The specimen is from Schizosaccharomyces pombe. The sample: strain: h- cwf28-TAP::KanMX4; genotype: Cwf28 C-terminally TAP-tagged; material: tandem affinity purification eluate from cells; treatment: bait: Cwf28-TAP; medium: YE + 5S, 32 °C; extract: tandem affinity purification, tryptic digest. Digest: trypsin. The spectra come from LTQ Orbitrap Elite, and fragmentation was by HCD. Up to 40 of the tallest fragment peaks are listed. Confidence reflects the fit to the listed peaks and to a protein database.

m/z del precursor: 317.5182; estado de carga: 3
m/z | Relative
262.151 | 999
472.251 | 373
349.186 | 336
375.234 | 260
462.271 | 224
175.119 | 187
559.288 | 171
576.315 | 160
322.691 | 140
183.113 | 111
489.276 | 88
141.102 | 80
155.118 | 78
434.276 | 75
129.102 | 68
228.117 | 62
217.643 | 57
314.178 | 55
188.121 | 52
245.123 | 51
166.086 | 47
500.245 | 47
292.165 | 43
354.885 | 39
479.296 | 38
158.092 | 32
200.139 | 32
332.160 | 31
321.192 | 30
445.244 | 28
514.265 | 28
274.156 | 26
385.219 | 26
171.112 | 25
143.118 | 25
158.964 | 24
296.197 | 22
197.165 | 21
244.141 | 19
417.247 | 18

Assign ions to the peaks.
- y1, 175.119
- y2, 262.151
- y3, 375.234
- y3^2+, 188.121
- y4, 489.276
- b2, 292.165
- b3, 349.186
- b4, 462.271
- b5, 576.315
- y1-17, 158.092
- y2-18, 244.141
- y2-17, 245.123
- y4-17, 472.251
- b2-18, 274.156
- b3-17, 332.160
- b4-17, 445.244
- b5-17, 559.288
- a3, 321.192
- a4, 434.276
- GL-28 internal, 143.118
- GL internal, 171.112

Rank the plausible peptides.
1. KYGLNISR: high

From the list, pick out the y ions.
y1, y2, y3 and y4.